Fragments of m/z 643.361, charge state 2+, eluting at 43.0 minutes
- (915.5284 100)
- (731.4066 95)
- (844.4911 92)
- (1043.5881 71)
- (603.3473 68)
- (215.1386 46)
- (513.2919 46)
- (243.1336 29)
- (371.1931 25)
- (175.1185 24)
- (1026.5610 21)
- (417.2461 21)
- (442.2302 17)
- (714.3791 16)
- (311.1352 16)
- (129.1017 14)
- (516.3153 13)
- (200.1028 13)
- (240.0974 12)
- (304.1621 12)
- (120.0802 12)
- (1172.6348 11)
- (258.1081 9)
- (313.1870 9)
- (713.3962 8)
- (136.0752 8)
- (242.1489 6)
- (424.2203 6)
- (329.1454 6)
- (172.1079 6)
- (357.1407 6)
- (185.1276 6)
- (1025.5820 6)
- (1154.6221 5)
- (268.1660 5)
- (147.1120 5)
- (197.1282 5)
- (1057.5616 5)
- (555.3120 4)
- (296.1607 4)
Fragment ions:
ion	m/z
y1	175.1185
y2	304.1621
y3	417.2461
y4	516.3153
y5	603.3473
y6	731.4066
y7	844.4911
y8	915.5284
y9	1043.5881
y10	1172.6348
b2	243.1336
b3	371.1931
b4	442.2302
b5	555.3120
y6-H2O	713.3962
y6-NH3	714.3791
y9-H2O	1025.5820
y9-NH3	1026.5610
y9-H2O(2+)	513.2919
y10-H2O	1154.6221
b4-H2O	424.2203
a2	215.1386
int QA-CO	172.1079
int AL	185.1276
int QA	200.1028
int EQ-H2O	240.0974
int LQ	242.1489
int EQ	258.1081
int EQA-H2O	311.1352
int QAL	313.1870
int EQA	329.1454
Proposed sequence: LEQALQSVLER (very strong)
Modifications: none | Chemical formula: C55H96N16O19 | Explained intensity: 93% | Bond coverage: 10 of 10 | Residues the ladder does not order: none

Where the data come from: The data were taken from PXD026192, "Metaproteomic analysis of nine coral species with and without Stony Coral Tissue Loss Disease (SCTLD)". Metaproteomic survey of the coral holobiont in nine reef-building coral species sampled as apparently healthy colonies or colonies with Stony Coral Tissue Loss Disease (SCTLD), to find molecular traits of disease progression shared across species. The runs here cover six species. Recorded for this sample: organism: Pseudodiploria strigosa; material: coral nubbin (tissue with skeleton). The digest was prepared with trypsin. Spectra from Orbitrap Fusion Lumos.